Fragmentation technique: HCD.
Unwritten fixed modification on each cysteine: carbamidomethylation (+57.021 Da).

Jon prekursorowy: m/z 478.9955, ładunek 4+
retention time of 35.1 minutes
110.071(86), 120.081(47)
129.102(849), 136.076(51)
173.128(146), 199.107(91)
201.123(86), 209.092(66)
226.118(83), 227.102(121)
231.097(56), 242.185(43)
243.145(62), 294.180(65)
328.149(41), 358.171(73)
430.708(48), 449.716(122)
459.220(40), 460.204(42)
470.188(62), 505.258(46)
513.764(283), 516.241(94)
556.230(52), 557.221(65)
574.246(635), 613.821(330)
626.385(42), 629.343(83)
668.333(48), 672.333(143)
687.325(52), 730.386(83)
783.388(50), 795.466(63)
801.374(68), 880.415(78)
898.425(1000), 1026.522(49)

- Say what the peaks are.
  231.10 -> y2, 516.24 -> y4, 672.33 -> y6, 801.37 -> y7, 898.43 -> y8, 449.72 -> y8^2, 1026.52 -> y9, 513.76 -> y9^2, 613.82 -> y11^2, 243.15 -> b2, 358.17 -> b3, 459.22 -> b4, 574.25 -> b5, 687.33 -> b6, 880.42 -> y8-18, 226.12 -> b2-17, 556.23 -> b5-18, 557.22 -> b5-17, 173.13 -> internal-IS-28, 199.11 -> internal-PE-28, 201.12 -> internal-IS, 209.09 -> internal-PE-18, 227.10 -> internal-PE, 242.19 -> internal-IK, 460.20 -> internal-KDTD, 668.33 -> internal-PEGVRE

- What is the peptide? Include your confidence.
  #1 NKDTDISIKPEGVREPD 99%

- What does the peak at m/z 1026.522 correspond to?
  The peak at m/z 1026.522 is y9: the last 9 residues (KPEGVREPD), charge 1+.

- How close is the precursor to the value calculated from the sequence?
  Computed m/z 478.9957, giving -0.5 ppm error.